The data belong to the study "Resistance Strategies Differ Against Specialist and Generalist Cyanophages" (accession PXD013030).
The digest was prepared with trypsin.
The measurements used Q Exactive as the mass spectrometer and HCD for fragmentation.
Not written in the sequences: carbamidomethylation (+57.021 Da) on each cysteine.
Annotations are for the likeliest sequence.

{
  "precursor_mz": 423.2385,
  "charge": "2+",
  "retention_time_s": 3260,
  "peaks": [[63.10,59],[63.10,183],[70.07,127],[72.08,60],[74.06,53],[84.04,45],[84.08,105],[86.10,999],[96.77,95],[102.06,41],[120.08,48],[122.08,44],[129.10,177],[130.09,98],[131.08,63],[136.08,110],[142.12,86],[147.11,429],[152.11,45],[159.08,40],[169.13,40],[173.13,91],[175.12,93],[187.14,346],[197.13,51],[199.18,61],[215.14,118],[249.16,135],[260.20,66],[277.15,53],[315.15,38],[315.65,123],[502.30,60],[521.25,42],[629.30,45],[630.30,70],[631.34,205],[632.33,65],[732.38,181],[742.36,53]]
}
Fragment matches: y1 +K = 147.11, y4 +QQV = 502.30, y5 +E = 631.34, y6 +T = 732.38, b2 +LT = 215.14, y1-H2O = 129.10, y1-NH3 = 130.09, b2-H2O = 197.13, a2 = 187.14, imm(V) = 72.08, imm(T) = 74.06, imm(E-H2O) = 84.04, imm(K-NH3) = 84.08, imm(L/I) = 86.10, imm(E) = 102.06
Putative IDs:
1) LTEQQVK 98%
Modifications: none; Formula: C36H64N10O13; Calculated monoisotopic mass: 844.4654 Da; Error: -3.5 ppm; Share of listed intensity explained: 61%; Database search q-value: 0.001; Residues the ladder does not order: Q4-V6